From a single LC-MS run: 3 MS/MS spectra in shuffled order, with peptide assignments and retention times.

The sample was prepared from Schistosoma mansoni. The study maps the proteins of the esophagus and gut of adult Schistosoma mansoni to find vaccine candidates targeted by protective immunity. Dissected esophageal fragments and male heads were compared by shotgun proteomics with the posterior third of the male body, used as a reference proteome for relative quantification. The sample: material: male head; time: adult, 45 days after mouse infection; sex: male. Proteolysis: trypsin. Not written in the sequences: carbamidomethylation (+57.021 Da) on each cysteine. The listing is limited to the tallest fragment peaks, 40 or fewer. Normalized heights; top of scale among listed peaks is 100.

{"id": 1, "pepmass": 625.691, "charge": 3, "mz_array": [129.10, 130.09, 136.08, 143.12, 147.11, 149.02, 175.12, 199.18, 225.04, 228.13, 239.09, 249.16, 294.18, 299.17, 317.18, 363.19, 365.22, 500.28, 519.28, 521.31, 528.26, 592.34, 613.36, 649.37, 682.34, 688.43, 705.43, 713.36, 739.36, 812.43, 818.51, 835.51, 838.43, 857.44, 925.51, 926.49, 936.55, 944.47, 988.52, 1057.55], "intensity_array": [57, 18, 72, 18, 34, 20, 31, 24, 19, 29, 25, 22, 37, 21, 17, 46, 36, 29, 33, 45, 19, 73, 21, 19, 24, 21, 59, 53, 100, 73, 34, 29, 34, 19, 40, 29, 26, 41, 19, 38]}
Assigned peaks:
* 147.11 = y1 +K
* 294.18 = y2 +F
* 365.22 = y3 +A
* 521.31 = y5 +GV
* 592.34 = y6 +A
* 705.43 = y7 +I
* 818.51 = y8 +L
* 500.28 = b6
* 613.36 = b7 +L
* 857.44 = b9 +ED
* 944.47 = b10 +S
* 1057.55 = b11 +L
* 129.10 = y1-H2O
* 130.09 = y1-NH3
* 228.13 = int(AGV)
* 299.17 = int(GGAL)
Candidates:
#1 KVSGGALEDSLLIAGVAFK (firm)
RT (min): 149.7

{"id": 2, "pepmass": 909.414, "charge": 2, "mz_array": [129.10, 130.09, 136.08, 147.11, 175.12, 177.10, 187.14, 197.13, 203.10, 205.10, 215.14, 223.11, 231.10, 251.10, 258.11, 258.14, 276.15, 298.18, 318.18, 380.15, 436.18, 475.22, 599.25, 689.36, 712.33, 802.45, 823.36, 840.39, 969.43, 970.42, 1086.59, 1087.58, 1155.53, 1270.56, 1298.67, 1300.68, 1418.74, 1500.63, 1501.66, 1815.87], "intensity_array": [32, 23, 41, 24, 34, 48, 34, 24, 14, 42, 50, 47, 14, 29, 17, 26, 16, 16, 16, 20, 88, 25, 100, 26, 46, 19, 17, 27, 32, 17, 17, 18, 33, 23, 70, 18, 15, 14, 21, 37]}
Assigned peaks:
* 147.11 = y1 +K
* 276.15 = y2 +E
* 436.18 = y3 +C
* 599.25 = y4 +Y
* 712.33 = y5 +L
* 840.39 = y6 +Q
* 969.43 = y7 +E
* 1155.53 = y9 +SV
* 1270.56 = y10 +D
* 205.10 = b2 +GF
* 318.18 = b3 +I
* 129.10 = y1-H2O
* 130.09 = y1-NH3
* 258.14 = y2-H2O
* 823.36 = y6-NH3
* 177.10 = a2
* 187.14 = int(IT-CO)
* 197.13 = int(IT-H2O)
* 203.10 = int(TE-CO)
* 215.14 = int(IT)
* 231.10 = int(TE)
* 258.11 = int(EQ)
* 136.08 = imm(Y)
Candidates:
#1 GFITEDSVEQLYCEK (firm)
RT (min): 128.7

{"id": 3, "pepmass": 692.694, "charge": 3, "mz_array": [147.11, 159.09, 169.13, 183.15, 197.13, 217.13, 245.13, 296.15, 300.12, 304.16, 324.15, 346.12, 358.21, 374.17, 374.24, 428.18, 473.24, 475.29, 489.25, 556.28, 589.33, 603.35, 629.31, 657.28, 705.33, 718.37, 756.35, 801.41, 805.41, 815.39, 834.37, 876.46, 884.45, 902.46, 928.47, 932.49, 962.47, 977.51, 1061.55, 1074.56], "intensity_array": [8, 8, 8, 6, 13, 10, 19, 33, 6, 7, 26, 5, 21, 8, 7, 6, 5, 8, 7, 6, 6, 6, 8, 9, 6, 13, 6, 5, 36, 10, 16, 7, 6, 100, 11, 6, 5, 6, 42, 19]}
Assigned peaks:
* 147.11 = y1 +K
* 374.24 = y4 +GAV
* 475.29 = y5 +T
* 603.35 = y6 +Q
* 718.37 = y7 +D
* 805.41 = y8 +S
* 902.46 = y9 +P
* 932.49 = b8
* 884.45 = y9-H2O
* 217.13 = int(PF-CO)
* 245.13 = int(PF)
* 300.12 = int(PSD)
* 346.12 = int(SEE)
* 358.21 = int(PFL)
* 428.18 = int(PSDQ)
* 489.25 = int(PFLM)
* 705.33 = int(PFLMSE)
Candidates:
#1 VKPFLMSEEIPSDQTGAVK (firm)
RT (min): 100.1